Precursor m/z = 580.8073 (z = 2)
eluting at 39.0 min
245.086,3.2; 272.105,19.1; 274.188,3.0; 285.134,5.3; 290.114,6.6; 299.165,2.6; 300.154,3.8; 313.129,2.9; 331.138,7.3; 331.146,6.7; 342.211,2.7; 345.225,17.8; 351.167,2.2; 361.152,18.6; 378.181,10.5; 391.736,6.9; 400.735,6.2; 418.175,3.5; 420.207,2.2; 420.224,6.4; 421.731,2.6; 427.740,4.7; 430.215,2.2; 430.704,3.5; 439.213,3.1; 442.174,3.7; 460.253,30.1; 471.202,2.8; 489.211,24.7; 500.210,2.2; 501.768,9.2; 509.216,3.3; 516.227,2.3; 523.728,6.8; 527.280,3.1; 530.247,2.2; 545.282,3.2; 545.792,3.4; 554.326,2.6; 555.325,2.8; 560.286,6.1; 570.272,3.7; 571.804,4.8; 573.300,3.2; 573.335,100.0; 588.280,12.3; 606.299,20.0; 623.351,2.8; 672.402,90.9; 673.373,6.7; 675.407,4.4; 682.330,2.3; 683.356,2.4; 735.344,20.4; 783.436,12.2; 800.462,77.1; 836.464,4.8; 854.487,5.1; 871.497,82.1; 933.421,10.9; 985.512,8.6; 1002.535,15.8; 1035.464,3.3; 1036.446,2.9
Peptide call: ASMAQVLDAVR (99%)
Intensity explained: 75%
Cleavages seen: 9 of 10
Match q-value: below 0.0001
Protein: Endolytic murein transglycosylase (mltG, A0A0H3C7B6)
Residues: 120-130
Order not shown by the fragments: V10-R11
Fragment assignments:
245.086,3.2 "unknown"; 272.105,19.1 "b3-18"; 274.188,3.0 "y2"; 285.134,5.3 "unknown"; 290.114,6.6 "b3"; 299.165,2.6 "unknown"; 300.154,3.8 "int LDA"; 313.129,2.9 "unknown"; 331.138,7.3 "unknown"; 331.146,6.7 "unknown"; 342.211,2.7 "unknown"; 345.225,17.8 "y3"; 351.167,2.2 "unknown"; 361.152,18.6 "b4"; 378.181,10.5 "unknown"; 391.736,6.9 "unknown"; 400.735,6.2 "y7^2"; 418.175,3.5 "int SMAQ"; 420.207,2.2 "unknown"; 420.224,6.4 "unknown"; 421.731,2.6 "unknown"; 427.740,4.7 "y8-17^2"; 430.215,2.2 "unknown"; 430.704,3.5 "unknown"; 439.213,3.1 "unknown"; 442.174,3.7 "unknown"; 460.253,30.1 "y4"; 471.202,2.8 "b5-18"; 489.211,24.7 "b5"; 500.210,2.2 "unknown"; 501.768,9.2 "y9^2"; 509.216,3.3 "unknown"; 516.227,2.3 "unknown"; 523.728,6.8 "unknown"; 527.280,3.1 "unknown"; 530.247,2.2 "unknown"; 545.282,3.2 "y10^2"; 545.792,3.4 "unknown"; 554.326,2.6 "unknown"; 555.325,2.8 "y5-18"; 560.286,6.1 "a6"; 570.272,3.7 "b6-18"; 571.804,4.8 "p-18^2"; 573.300,3.2 "unknown"; 573.335,100.0 "y5"; 588.280,12.3 "b6"; 606.299,20.0 "unknown"; 623.351,2.8 "unknown"; 672.402,90.9 "y6"; 673.373,6.7 "unknown"; 675.407,4.4 "unknown"; 682.330,2.3 "unknown"; 683.356,2.4 "b7-18"; 735.344,20.4 "unknown"; 783.436,12.2 "y7-17"; 800.462,77.1 "y7"; 836.464,4.8 "unknown"; 854.487,5.1 "unknown"; 871.497,82.1 "y8"; 933.421,10.9 "unknown"; 985.512,8.6 "y9-17"; 1002.535,15.8 "y9"; 1035.464,3.3 "unknown"; 1036.446,2.9 "unknown"

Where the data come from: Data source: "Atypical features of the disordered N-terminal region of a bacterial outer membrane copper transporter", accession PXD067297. Sample origin: Caulobacter vibrioides NA1000. Recorded for this sample: strain: NA1000; medium: PYE. The proteins were cleaved with trypsin. Run on timsTOF Pro.